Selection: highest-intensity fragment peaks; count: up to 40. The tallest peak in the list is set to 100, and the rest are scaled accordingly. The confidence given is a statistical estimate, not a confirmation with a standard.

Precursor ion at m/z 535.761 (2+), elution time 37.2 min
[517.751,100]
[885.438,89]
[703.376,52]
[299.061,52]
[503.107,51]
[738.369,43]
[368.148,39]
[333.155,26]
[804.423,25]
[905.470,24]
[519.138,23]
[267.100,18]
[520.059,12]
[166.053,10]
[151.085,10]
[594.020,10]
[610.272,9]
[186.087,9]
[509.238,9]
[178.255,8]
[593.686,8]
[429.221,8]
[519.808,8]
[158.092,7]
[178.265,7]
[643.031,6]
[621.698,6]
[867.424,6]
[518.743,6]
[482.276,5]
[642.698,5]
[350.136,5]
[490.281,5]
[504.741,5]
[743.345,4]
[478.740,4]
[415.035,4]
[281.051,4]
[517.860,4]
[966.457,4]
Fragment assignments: 885.44 -> y7+, 703.38 -> b6+, 738.37 -> y6+, 368.15 -> y3+, 333.16 -> b3+, 804.42 -> b7+, 905.47 -> b8+, 267.10 -> y2+, 166.05 -> y1+, 610.27 -> y5+, 186.09 -> b2+, 158.09 -> a2+, 867.42 -> y7-H2O+, 350.14 -> y3-H2O+, 478.74 -> y8++
Best candidate: NAFKEITTM(ox) (confident)
Formula: C46H75N11O16S | Theoretical neutral mass: 1069.5114 Da | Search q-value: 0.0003 | Species: Homo sapiens | Order not fixed by the main ion series: E5-I6

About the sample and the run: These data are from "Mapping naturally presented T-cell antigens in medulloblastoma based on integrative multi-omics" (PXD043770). The sample is from Homo sapiens. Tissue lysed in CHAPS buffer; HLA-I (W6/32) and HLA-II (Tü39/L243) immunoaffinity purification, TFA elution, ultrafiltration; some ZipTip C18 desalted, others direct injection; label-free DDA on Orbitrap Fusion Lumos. Sample conditions: material: brain tumor tissue; clinical group: medulloblastoma; extract: HLA class I immunoprecipitation (W6/32). Take into account that no protease digestion was applied to these peptides. The instrument in this experiment was Orbitrap Fusion Lumos; ions were fragmented by CID.